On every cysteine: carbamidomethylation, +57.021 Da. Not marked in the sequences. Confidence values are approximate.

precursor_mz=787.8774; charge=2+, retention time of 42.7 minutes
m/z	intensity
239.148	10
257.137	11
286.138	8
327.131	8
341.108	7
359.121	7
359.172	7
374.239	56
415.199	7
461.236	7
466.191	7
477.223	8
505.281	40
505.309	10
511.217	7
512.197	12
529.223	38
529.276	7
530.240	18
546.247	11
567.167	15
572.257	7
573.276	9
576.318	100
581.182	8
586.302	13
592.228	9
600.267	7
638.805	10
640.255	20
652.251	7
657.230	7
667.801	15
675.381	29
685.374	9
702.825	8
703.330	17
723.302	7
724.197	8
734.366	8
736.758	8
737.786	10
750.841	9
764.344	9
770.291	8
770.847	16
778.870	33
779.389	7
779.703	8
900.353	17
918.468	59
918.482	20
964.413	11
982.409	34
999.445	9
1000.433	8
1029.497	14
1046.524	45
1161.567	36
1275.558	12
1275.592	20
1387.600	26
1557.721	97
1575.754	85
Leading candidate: GLENDQENVAMNIK
Probability: 0.99
Runners-up: none found
Formula: C64H107N19O25S
Mass error: -0.2 ppm
Matched intensity: 53%
Bonds covered: 9 of 13
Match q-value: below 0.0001
Protein's organism: Flavobacterium johnsoniae
Observed mass: 1573.740 Da
Stretches of unproven order: G1-L2, E7-N8, N12-K14
Assigned peaks: 374.239 (y3 +NIK), 505.281 (y4 +M), 576.318 (y5 +A), 675.381 (y6 +V), 918.468 (y8 +EN), 1046.524 (y9 +Q), 1161.567 (y10 +D), 1275.592 (y11 +N), 702.825 (y12^2 +E), 529.223 (b5), 900.353 (b8 +QEN), 999.445 (b9 +V), 1029.497 (y9-NH3), 1387.600 (y12-NH3), 750.841 (y13-NH3^2), 511.217 (b5-H2O), 512.197 (b5-NH3), 640.255 (b6-NH3), 982.409 (b9-NH3), 778.870 (parent-H2O^2), 341.108 (int END-H2O), 359.121 (int END), 359.172 (int MNI)

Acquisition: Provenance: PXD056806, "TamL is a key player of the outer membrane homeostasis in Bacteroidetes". Sample species: Flavobacterium johnsoniae. Experimental condition: medium: CYE medium. Proteins were digested with trypsin. MS/MS acquired on timsTOF Pro.